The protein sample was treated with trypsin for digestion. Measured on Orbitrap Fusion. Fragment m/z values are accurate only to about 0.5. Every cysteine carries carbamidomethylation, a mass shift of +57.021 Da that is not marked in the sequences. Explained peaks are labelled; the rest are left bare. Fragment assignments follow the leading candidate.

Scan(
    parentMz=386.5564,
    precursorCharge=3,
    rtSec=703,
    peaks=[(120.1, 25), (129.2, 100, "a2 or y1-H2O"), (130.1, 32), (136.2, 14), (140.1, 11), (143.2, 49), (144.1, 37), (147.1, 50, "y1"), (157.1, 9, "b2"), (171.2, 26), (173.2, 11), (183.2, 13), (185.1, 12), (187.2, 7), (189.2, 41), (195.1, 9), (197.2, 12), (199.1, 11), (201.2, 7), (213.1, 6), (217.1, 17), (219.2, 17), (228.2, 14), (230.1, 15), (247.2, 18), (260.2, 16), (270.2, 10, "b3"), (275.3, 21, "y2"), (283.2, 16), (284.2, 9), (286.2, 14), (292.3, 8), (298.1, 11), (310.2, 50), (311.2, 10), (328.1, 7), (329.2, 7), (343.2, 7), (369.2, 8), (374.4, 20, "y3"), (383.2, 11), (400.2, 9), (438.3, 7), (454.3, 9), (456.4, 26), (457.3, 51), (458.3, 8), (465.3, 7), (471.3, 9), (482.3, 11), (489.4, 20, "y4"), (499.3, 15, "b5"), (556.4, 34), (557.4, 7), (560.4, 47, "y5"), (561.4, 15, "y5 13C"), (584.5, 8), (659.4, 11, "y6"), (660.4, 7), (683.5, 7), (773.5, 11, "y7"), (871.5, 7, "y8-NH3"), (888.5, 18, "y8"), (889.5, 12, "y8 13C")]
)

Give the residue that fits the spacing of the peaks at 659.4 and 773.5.
Taking the difference yields 114.1, in agreement with asparagine (N), residue mass 114.0.

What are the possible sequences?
{"VGLDNVADVKK": "probable, 90%", "AGTNVLVAGDLK": "unlikely, 5%"}
More than one sequence is compatible with the scan.

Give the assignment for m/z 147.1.
Ion y1 is the peak at m/z 147.1: the last residue (K), charge 1+.